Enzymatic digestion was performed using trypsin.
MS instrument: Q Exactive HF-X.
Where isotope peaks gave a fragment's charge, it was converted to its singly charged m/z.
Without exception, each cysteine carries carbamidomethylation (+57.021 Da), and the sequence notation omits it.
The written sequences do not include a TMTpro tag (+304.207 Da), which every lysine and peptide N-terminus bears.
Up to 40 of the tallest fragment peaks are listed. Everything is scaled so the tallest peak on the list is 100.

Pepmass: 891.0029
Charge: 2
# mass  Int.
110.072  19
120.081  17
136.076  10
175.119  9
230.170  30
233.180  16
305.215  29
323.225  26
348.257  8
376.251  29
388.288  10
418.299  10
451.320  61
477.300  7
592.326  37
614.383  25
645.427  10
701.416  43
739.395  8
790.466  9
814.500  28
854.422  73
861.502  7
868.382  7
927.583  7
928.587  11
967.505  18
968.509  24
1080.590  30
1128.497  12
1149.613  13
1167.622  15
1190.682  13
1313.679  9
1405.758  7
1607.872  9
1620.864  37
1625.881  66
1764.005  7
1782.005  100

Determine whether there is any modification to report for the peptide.
No modifications to list.

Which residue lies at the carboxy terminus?
Residue: lysine (K).

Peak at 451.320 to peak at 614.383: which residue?
Between the peaks lies a gap of 163.063, matching tyrosine (Y), for which the residue mass is 163.063.

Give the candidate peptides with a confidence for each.
1) ATDFDILSYK - secure, 99%

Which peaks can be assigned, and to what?
451.320 → y1
614.383 → y2
701.416 → y3
814.500 → y4
927.583 → y5
1405.758 → y9
376.251 → b1
477.300 → b2
592.326 → b3
739.395 → b4
854.422 → b5
967.505 → b6
1080.590 → b7
1167.622 → b8
1149.613 → b8-H2O
348.257 → a1
120.081 → imm F
136.076 → imm Y
305.215 → intact tag

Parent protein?
Phosphatidylinositol-3-phosphatase SAC1 (SACM1L, A0A9F2R6V5), residues 97 to 106.

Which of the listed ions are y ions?
y1, y2, y3, y4, y5 and y9.